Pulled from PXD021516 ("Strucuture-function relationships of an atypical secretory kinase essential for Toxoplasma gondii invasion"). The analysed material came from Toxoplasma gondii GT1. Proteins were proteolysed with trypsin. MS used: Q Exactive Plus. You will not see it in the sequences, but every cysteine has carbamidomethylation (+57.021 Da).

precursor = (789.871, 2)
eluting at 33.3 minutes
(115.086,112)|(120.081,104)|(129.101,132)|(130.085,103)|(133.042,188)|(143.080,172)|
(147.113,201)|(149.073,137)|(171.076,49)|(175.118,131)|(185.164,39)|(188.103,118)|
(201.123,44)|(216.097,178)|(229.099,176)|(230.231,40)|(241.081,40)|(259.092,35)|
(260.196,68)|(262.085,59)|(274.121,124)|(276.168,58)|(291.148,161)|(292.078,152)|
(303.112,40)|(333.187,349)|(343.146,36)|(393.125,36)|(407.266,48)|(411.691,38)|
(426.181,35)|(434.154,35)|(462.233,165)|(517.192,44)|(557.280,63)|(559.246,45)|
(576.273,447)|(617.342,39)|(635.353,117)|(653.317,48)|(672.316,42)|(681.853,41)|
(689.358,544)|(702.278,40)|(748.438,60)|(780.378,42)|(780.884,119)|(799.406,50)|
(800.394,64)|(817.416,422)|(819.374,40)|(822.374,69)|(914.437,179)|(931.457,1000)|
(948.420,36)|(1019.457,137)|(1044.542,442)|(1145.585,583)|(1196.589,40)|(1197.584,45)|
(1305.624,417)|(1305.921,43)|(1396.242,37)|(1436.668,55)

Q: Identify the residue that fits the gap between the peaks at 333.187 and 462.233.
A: The residue matching the gap of 129.046 is glutamate (E), residue mass 129.043.

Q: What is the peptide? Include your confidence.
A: AAMCTLNQLNEGTR
Confidence: very high

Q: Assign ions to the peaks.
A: 175.118 y1; 276.168 y2; 333.187 y3; 462.233 y4; 576.273 y5; 689.358 y6; 817.416 y7; 931.457 y8; 1044.542 y9; 1145.585 y10; 1305.624 y11; 653.317 y11++; 1436.668 y12; 143.080 b2; 274.121 b3; 434.154 b4; 559.246 y5-NH3; 799.406 y7-H2O; 800.394 y7-NH3; 914.437 y8-NH3; 517.192 b5-H2O; 115.086 a2; 262.085 CT internal; 292.078 MC internal; 393.125 MCT internal; 133.042 immonium C(cam)

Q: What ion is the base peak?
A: For m/z 931.457, the assignment is y8: the last 8 residues (NQLNEGTR), charge 1+.